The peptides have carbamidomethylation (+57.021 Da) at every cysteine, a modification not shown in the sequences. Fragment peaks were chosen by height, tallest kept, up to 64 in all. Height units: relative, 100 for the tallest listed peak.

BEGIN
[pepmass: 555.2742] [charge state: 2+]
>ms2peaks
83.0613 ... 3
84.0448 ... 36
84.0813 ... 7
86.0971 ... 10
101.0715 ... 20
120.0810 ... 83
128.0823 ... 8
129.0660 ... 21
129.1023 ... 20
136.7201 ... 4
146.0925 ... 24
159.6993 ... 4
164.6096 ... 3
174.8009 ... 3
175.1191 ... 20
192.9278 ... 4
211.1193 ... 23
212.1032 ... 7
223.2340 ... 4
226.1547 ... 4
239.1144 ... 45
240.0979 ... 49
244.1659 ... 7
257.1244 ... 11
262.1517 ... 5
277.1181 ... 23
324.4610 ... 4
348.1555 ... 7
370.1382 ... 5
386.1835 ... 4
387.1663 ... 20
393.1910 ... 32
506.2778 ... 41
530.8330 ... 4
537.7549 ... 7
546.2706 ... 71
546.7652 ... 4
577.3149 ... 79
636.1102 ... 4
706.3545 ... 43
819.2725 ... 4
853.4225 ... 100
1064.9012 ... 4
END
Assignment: QQFEALMSR (confidence 99%)
Modified residues: none | Precursor error: +0.3 ppm | Bond coverage: 7 of 8 | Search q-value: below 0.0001 | Protein's organism: Nitrososphaera viennensis | Precursor neutral mass: 1108.534 Da
Peak annotations: 84.04 imm. E-H2O, 86.10 imm. L/I, 101.07 a1, 120.08 imm. F, 175.12 y1, 239.11 b2-H2O, 240.10 b2-NH3, 257.12 b2, 262.15 y2, 277.12 internal-FE, 348.16 internal-FEA, 386.18 b3-H2O, 387.17 b3-NH3, 393.19 y3, 506.28 y4, 546.27 precursor-H2O++, 546.77 precursor-NH3++, 577.31 y5, 706.35 y6, 853.42 y7

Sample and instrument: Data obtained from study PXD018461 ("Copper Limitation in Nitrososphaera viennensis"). Origin (species): Nitrososphaera viennensis EN76. Sample details: strain: EN76; material: cells; treatment: copper limitation (TETA chelator); time: 13 days; extract: TRIzol protein extract. Protease used: trypsin. Instrument for these spectra: Q Exactive Plus. Fragment m/z values are singly charged equivalents where a charge could be assigned, and as recorded otherwise.